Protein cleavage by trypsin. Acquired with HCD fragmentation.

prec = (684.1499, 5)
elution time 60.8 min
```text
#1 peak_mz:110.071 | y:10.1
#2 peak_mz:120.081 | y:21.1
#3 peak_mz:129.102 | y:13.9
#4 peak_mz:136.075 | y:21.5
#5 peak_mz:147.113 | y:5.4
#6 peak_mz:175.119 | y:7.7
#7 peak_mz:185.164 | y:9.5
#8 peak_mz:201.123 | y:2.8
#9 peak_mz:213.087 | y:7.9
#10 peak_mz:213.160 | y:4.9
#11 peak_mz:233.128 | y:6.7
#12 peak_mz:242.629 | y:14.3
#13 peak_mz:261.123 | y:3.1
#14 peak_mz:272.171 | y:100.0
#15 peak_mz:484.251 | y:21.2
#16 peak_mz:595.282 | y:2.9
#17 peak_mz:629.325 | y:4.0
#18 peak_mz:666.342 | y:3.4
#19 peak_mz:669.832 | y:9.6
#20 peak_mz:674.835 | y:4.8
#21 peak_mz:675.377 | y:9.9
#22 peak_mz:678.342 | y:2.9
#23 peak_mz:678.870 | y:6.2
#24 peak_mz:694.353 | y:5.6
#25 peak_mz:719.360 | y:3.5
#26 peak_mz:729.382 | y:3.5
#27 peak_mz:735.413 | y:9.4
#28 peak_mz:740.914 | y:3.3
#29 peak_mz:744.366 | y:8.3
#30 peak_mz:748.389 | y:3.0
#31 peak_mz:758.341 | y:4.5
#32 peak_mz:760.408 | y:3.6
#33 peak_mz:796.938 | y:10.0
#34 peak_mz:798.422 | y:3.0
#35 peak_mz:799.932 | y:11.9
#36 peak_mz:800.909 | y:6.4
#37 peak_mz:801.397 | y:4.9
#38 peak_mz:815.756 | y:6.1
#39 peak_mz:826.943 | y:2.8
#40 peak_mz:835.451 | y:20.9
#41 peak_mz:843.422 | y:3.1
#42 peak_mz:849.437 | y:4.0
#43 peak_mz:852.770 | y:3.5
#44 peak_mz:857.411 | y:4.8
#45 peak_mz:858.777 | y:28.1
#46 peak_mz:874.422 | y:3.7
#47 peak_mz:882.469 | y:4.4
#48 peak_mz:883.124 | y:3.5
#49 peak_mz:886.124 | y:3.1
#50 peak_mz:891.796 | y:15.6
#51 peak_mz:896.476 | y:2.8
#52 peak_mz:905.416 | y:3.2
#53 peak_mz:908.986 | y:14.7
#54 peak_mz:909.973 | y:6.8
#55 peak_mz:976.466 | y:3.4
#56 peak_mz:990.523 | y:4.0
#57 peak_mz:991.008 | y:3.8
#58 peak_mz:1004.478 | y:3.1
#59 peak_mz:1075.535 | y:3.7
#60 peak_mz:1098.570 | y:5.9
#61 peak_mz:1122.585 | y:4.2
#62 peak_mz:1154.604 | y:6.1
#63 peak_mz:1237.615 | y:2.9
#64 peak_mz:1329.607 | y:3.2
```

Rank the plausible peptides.
VITFHKKEPFELEAFYTNLHEVPYPDPR [confident]

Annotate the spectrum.
y2 272.171; b21³⁺ 858.777; immonium Y 136.075; y4 484.251; immonium F 120.081; b14²⁺ 835.451; b22³⁺ 891.796; b15²⁺ 908.986; y4²⁺ 242.629; b13²⁺ 799.932; immonium H 110.071; a2 185.164; b12²⁺ 735.413; y6 744.366; PD internal 213.087; y1 175.119; PY-CO internal 233.128; b11²⁺ 678.870; b20³⁺ 815.756; b19²⁺ 1154.604; b2 213.160; b16²⁺ 990.523; y14²⁺ 874.422; y12²⁺ 719.360; PY internal 261.123; b14-NH3²⁺ 826.943